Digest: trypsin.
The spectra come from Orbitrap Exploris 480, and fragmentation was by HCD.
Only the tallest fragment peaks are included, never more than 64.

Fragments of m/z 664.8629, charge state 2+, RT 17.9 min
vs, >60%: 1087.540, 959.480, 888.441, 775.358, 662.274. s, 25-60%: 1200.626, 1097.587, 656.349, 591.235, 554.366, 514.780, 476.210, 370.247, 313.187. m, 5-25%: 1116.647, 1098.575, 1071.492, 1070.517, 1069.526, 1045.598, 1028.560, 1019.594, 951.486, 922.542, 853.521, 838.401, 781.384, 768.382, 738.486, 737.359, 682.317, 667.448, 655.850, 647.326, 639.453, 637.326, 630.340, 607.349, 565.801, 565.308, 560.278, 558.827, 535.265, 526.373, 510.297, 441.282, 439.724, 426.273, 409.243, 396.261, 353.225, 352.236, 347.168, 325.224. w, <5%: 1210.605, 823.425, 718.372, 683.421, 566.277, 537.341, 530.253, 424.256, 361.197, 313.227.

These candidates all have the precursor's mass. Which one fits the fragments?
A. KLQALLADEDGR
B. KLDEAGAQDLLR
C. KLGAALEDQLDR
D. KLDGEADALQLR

A = KLQALLADEDGR. Matched b and y ions per candidate: 16 for A, 2 for B, 9 for C and 2 for D.

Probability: 99%
Assigned peaks:
int. LQA	313.187
b(6)-H2O(2+)	325.224
y(3)	347.168
b(3)-H2O	352.236
b(3)	370.247
b(4)-NH3	424.256
int. LQAL	426.273
b(4)	441.282
y(4)	476.210
a(5)	526.373
y(10)-H2O(2+)	535.265
b(5)-NH3	537.341
b(5)	554.366
y(5)	591.235
a(6)	639.453
prec-H2O(2+)	655.850
prec-NH3(2+)	656.349
y(6)	662.274
b(6)	667.448
b(7)	738.486
y(7)	775.358
b(8)	853.521
y(8)	888.441
y(9)	959.480
y(10)-H2O	1069.526
y(10)-NH3	1070.517
y(10)	1087.540
b(10)	1097.587
y(11)	1200.626